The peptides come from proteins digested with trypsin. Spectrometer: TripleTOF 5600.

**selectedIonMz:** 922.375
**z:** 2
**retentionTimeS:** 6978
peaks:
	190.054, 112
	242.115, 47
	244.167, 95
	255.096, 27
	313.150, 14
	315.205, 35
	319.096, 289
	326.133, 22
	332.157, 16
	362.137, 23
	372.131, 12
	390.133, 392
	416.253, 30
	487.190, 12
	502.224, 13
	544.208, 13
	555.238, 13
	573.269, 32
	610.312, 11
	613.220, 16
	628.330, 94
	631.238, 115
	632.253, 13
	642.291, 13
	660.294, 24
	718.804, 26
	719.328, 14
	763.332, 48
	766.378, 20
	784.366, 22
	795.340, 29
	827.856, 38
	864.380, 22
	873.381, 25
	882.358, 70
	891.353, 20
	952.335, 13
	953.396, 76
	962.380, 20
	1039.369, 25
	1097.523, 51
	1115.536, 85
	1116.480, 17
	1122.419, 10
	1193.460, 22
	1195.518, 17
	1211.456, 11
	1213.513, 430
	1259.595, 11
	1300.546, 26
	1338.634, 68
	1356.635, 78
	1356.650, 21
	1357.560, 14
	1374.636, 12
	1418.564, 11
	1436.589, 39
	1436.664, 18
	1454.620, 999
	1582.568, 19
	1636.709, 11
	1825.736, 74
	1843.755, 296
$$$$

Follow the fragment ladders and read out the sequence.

From precursor m/z 922.375 and charge 2+, the neutral mass comes to 1842.735 Da.

y series, C-terminal end first, starting from the mass of water plus a proton (19.018):
y2 244.167: +225.149 = a gap that could be K + P
y3 315.205: +71.038 = A
y4 416.253: +101.048 = T
y6 628.330: +212.077 = a gap that could be D + P
y7 795.340: +167.010 = S(+79.97)
y8 882.358: +87.018 = S
y9 953.396: +71.038 = A
y11 1213.513: +260.117 = a gap that could be L/I + M(+15.99), or P + Y
y12 1300.546: +87.033 = S
y13 1357.560: +57.014 = G
y14 1454.620: +97.060 = P
Intact peptide (MH+) less the final y ion: 389.12 = a gap that this step does not resolve

Series: b; read from: N-terminus; start: a proton (1.007):
b1 190.054: +189.047 = M(+15.99) with the terminal +42.01
b2 319.096: +129.042 = E
b3 390.133: +71.037 = A
b4 487.190: +97.057 = P
b5 544.208: +57.018 = G
b6 631.238: +87.030 = S
b8 891.353: +260.115 = a gap that could be L/I + M(+15.99), or P + Y
b9 962.380: +71.027 = A

Reading, N- to C-terminus: [Acetyl]-M[Oxidation]EAPGS<gap 260.115>ASS[Phospho]<gap 212.077>TA<gap 225.149> (unresolved stretches are given as masses).

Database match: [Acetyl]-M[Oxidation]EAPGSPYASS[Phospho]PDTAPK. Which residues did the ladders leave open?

PY weighs 260.116, for the gap of 260.115.
PD weighs 212.080, for the gap of 212.077.
PK weighs 225.148, for the gap of 225.149.
Whole peptide: calculated 1842.738 Da, measured 1842.735.

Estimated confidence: 95%
Fragment ions: y_14 (1454.62) | y_11 (1213.51) | b_3 (390.13) | p (1843.76) | b_2 (319.10) | b_6 (631.24) | b_1 (190.05) | y_2 (244.17) | y_6 (628.33) | y_11-H3PO4 (1115.54) | y_9 (953.40) | y_8 (882.36) | y_15^2 (763.33) | internal-PGS (242.12) | y_14-H2O (1436.59) | y_16^2 (827.86) | y_3 (315.21) | internal-PGSPYA (573.27) | y_4 (416.25) | y_7 (795.34) | b_2-CH4SO (255.10) | y_12 (1300.55) | y_14-H2O^2 (718.80) | p-H3PO4^2 (873.38) | a_3 (362.14) | b_3-CH4SO (326.13) | y_14-H3PO4 (1356.65) | b_9 (962.38) | b_8 (891.35) | b_15-H2O (1582.57) | y_11-H2O (1195.52) | y_10 (1116.48) | b_6-H2O (613.22) | y_13 (1357.56) | internal-APGS (313.15) | b_5 (544.21) | b_4 (487.19) | y_16-H2O (1636.71) | y_6-H2O (610.31) | y_13-H3PO4 (1259.60)